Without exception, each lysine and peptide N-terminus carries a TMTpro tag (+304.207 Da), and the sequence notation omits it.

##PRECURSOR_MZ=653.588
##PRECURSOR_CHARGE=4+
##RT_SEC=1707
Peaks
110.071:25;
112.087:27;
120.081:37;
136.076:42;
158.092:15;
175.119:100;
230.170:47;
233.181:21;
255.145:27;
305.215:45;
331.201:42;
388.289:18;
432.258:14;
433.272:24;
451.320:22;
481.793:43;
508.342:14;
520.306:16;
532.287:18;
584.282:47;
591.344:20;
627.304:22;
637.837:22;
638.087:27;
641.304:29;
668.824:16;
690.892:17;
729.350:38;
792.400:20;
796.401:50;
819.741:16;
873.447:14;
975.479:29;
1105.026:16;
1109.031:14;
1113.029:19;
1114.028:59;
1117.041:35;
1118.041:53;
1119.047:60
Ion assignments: 175.12: y1, 433.27: b1, 520.31: b2, 584.28: b8²⁺, 641.30: b9²⁺, 158.09: y1-NH3, 112.09: immonium R-NH3, 120.08: immonium F, 305.22: tag ion
Sequences that fit:
1. QSSSSRDDNM(ox)FQIGKMR, probability 70%
2. QSSSSRDDNMFQIGKM(ox)R, probability 20%
Protein: Activated RNA polymerase II transcriptional coactivator p15 (SUB1, P53999)
Location: 54-70
Taxon: Homo sapiens

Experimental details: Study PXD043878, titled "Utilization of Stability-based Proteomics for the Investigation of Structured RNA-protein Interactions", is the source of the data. The sample analysed here came from Homo sapiens. Conditions of this sample: strain: LNCaP; material: nuclear lysate. The digest was prepared with trypsin. Fragment spectra were generated by HCD and measured on Orbitrap Exploris 480.